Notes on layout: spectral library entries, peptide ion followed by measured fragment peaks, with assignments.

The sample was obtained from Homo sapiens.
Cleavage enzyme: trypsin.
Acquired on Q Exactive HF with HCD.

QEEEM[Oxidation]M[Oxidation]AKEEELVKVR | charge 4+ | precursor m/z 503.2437
139.087 6
143.118 10
147.113 44
157.097 6
167.081 18
170.118 6
171.113 7
171.149 6
173.128 17
175.119 42 y1
183.148 6
185.092 7
185.164 23
186.123 9
187.144 7
195.076 36
197.128 6
199.107 9
199.180 10
200.139 10
201.123 15
212.103 9
213.087 34
213.160 7
215.139 13
215.904 6
215.929 13
226.155 15
230.113 9 a2
231.098 7
233.164 59
240.097 10 b2-H2O
240.134 13
241.082 38 b2-NH3
242.186 7
243.133 6
244.090 6
244.165 88
251.178 6 y4^2+
258.144 9
259.092 12
260.197 20
261.160 17
274.187 24 y2
299.061 6
307.721 13 y5^2+
363.237 7 y6-H2O^2+
370.122 6 b3-NH3
385.257 7 y3-NH3
400.216 9
402.282 100 y3
402.710 6
443.238 8
466.740 9
482.741 22
482.990 23
493.277 6
498.183 7 b4-H2O
498.991 13 parent-NH3^4+
501.279 8 y8^2+
501.351 73 y4
514.603 9
514.938 10
517.333 6
519.277 6
536.274 12
550.223 20
557.617 8
558.284 8
565.328 7 y9^2+
565.831 8 y9^2+ M+1
598.831 6
599.338 9
600.852 8 y10^2+
614.434 22 y5
624.288 7
632.314 17
646.379 15
648.850 6
649.349 9
657.762 6
664.298 7
674.370 7 y11^2+
676.334 8
715.894 6
719.391 6
731.421 6
739.381 7 y12-NH3^2+
743.471 12 y6
745.442 61
751.336 10
804.397 15
832.451 9
836.426 18
858.522 10
864.424 27
872.512 11 y7
881.448 11
984.554 6
1001.558 8 y8
Assignment confidence: 99%